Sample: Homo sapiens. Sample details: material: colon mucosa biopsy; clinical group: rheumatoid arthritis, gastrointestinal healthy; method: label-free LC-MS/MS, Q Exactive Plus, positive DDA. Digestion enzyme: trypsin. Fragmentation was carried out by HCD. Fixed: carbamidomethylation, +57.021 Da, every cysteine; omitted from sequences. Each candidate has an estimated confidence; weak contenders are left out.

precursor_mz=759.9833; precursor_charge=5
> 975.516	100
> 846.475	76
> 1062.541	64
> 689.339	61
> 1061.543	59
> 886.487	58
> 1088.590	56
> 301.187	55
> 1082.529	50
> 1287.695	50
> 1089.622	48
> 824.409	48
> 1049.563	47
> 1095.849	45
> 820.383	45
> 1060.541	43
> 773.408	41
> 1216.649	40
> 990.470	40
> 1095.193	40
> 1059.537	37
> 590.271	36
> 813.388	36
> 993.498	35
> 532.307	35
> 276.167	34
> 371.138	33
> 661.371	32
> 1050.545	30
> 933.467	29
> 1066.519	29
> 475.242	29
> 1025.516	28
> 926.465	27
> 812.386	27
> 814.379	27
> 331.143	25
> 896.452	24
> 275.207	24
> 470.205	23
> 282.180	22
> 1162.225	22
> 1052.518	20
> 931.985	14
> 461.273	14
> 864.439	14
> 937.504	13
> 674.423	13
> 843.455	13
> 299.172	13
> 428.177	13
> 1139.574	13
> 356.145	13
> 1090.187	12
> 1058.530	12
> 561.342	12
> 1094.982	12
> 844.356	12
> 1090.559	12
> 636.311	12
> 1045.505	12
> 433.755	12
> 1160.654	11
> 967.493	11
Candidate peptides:
  VLVSLSAGGRDEGNYLDDALVRQDAQDLYEAGEKK isolated at M+1 - 85%
Elemental formula: C162H260N46O59
Bonds covered: 11 of 34
Protein match: Annexin A4 (ANXA4, P09525)
Position in protein: 151-185
Explained peaks: y2 = 275.21 | y4 = 461.27 | y5 = 532.31 | y7 = 824.41 | y16^2 = 931.99 | y8 = 937.50 | y17^2 = 967.49 | b29^3 = 1045.51 | y9 = 1052.52 | y19^2 = 1082.53 | y30^3 = 1095.19